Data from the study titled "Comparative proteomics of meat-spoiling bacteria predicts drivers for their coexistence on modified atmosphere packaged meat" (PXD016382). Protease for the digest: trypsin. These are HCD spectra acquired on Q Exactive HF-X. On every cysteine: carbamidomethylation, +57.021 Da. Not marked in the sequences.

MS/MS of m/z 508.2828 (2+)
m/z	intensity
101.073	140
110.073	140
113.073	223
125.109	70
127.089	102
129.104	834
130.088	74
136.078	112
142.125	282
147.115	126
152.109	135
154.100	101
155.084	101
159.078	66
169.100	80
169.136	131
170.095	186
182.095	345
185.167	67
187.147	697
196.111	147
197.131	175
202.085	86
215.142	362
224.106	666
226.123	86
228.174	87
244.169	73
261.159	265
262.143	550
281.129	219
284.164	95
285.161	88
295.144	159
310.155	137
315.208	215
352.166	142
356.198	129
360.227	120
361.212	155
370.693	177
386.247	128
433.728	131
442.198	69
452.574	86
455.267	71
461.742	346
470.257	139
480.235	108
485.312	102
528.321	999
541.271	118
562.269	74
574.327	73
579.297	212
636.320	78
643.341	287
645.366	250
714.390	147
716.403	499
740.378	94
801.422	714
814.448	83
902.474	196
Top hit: LTSADPAVNK
Certainty: near certain
Mods: none; Chemical formula: C43H74N12O16; Mass error: +16.2 ppm; Backbone bonds with an ion: 7 of 9; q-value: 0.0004
Ions assigned:
129.104 → y1-H2O
130.088 → y1-NH3
147.115 → y1
187.147 → a2
197.131 → b2-H2O
215.142 → b2
261.159 → y2
284.164 → b3-H2O
285.161 → internal-AVN
360.227 → y3
528.321 → y5
714.390 → y7
801.422 → y8
902.474 → y9